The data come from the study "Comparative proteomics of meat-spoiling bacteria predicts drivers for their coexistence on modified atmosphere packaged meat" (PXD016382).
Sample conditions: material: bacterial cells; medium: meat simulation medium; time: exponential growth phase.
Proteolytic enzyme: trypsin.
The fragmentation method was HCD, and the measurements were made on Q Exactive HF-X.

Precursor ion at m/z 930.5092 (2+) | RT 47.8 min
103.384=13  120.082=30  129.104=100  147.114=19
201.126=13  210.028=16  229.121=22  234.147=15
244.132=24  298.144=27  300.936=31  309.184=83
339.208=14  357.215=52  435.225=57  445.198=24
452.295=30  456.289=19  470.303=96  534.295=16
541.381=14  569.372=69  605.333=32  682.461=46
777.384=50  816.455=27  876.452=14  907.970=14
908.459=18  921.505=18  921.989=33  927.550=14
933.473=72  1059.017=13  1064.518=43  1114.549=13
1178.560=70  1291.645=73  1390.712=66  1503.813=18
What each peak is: 147.114 y1; 234.147 y2; 435.225 y4; 534.295 y5; 605.333 y6; 777.384 y8; 876.452 y9; 933.473 y10; 1064.518 y11; 1178.560 y12; 1291.645 y13; 1390.712 y14; 1503.813 y15; 816.455 y16²⁺; 229.121 b2; 357.215 b3; 470.303 b4; 569.372 b5; 682.461 b6; 927.550 b8; 129.104 y1-H2O; 339.208 b3-H2O; 452.295 b4-H2O; 201.126 a2; 541.381 a5; 921.505 prec-H2O²⁺; 921.989 prec-NH3²⁺; 244.132 int DK; 456.289 int DKIV
Plausible peptides:
1) IDKIVLNMGVGDAVSNSK, probability 99%
Mods: none; Molecular formula: C79H138N22O27S; Theoretical neutral mass: 1858.9822 Da; Mass error: +11.6 ppm; Matched intensity: 80%; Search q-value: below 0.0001; Source protein: Large ribosomal subunit protein uL5 (rplE, A0AB35G0G1); Species: Leuconostoc gelidum; Order not shown by the fragments: I1-D2, G11-D12, S15-N16